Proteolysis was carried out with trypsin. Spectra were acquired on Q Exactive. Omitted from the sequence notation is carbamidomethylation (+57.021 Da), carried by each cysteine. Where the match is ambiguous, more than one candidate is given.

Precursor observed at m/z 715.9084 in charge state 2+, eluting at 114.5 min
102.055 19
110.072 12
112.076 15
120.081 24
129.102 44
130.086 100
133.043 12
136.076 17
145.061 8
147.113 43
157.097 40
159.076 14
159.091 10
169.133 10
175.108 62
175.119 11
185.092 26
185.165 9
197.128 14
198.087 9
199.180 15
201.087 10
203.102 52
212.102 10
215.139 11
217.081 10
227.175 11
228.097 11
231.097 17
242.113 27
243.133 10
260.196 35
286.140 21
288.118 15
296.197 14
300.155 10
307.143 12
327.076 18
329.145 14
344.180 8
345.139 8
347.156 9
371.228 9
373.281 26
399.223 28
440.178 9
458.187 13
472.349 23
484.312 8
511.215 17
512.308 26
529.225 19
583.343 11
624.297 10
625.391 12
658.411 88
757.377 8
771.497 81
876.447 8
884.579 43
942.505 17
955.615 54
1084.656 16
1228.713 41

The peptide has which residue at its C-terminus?
It is lysine (K).

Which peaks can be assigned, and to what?
  147.113 y1 +K
  260.196 y2 +L
  373.281 y3 +L
  472.349 y4 +V
  658.411 y6 +GE
  771.497 y7 +L
  884.579 y8 +L
  955.615 y9 +A
  1084.656 y10 +E
  1228.713 y12 +GS
  203.102 b2 +TT
  347.156 b4 +GS
  129.102 y1-18
  130.086 y1-17
  185.092 b2-18
  242.113 b3-18
  329.145 b4-18
  458.187 b5-18
  529.225 b6-18
  175.108 a2
  145.061 internal-GS
  159.076 internal-TG
  199.180 internal-LL-28
  201.087 internal-EA
  217.081 internal-SE
  227.175 internal-LL
  286.140 internal-GEV
  288.118 internal-SEA
  300.155 internal-LGE
  345.139 internal-GSEA
  399.223 internal-LGEV
  102.055 imm(E)

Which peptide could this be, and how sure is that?
TTGSEALLGEVLLK
Estimated confidence: 99%

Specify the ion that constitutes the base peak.
The signal at m/z 130.086 is annotated y1-17: the last residue (K), charge 1+ after loss of ammonia.

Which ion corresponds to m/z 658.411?
That's y6 at m/z 658.411, in other words the last 6 residues (GEVLLK), charge 1+.

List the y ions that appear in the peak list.
y1, y2, y3, y4, y6, y7, y8, y9, y10 and y12.

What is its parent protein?
C2H2-type domain-containing protein (si:ch211-198a12.6, A0A8P4G6D4), residues 98 to 111.